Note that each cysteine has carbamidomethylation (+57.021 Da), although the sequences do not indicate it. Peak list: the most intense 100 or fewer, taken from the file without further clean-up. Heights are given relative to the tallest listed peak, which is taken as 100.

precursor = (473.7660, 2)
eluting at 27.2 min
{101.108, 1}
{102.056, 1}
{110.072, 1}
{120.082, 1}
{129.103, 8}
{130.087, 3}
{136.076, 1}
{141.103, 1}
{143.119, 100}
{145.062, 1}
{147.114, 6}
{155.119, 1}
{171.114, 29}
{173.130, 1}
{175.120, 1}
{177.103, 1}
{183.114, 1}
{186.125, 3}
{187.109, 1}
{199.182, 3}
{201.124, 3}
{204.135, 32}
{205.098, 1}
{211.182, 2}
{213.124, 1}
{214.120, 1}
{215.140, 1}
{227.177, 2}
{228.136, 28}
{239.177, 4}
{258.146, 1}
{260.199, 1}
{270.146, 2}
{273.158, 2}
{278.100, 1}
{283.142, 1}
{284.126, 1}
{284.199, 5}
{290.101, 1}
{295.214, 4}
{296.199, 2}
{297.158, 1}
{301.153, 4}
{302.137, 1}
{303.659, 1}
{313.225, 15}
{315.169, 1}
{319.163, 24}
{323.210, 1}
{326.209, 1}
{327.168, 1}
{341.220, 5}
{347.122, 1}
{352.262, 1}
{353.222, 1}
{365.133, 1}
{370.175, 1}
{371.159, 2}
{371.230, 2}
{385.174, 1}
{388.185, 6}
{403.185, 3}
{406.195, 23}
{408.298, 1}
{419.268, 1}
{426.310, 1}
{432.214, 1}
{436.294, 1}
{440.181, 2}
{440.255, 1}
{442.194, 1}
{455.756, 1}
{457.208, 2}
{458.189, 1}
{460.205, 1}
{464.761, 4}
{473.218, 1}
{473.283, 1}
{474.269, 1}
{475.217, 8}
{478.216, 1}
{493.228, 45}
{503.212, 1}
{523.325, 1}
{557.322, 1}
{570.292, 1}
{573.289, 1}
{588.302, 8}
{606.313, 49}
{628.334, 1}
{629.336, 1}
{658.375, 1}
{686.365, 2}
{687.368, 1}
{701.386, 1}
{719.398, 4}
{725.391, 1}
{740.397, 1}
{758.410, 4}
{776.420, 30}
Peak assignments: {"147.11": "y1", "204.14": "y2", "319.16": "y3", "406.20": "y4", "493.23": "y5", "606.31": "y6", "303.66": "y6^2", "719.40": "y7", "776.42": "y8", "171.11": "b2", "228.14": "b3", "341.22": "b4", "129.10": "y1-18", "130.09": "y1-17", "186.13": "y2-18", "187.11": "y2-17", "301.15": "y3-18", "302.14": "y3-17", "388.19": "y4-18", "588.30": "y6-18", "701.39": "y7-18", "758.41": "y8-18", "323.21": "b4-18", "436.29": "b5-18", "523.33": "b6-18", "725.39": "b8-18", "143.12": "a2", "313.23": "a4", "464.76": "prec-18^2", "173.13": "internal IS-28", "183.11": "internal IS-18", "199.18": "internal II-28", "201.12": "internal IS", "227.18": "internal II", "284.20": "internal LGI", "290.10": "internal SSN[+0.9840]", "347.12": "internal SSN[+0.9840]G", "371.23": "internal GIIS", "403.19": "internal ISSN[+0.9840]", "101.11": "imm. K"}
Top hit: GLGIISSN[+0.9840]GK [almost certain, 99%]
Mods: deamidation on N8; Precursor error: +4.6 ppm; Cleavages seen: 8 of 9; Neutral mass: 945.517 Da

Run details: In terms of species, the sample is from Homo sapiens. The sample: clinical group: histologically normal; time: adult; material: liver; extract: basic reversed-phase peptide fractionation; method: basic reversed-phase fractionation, LTQ Orbitrap Velos; fraction: 08. Protease for the digest: trypsin. Fragmentation used: HCD.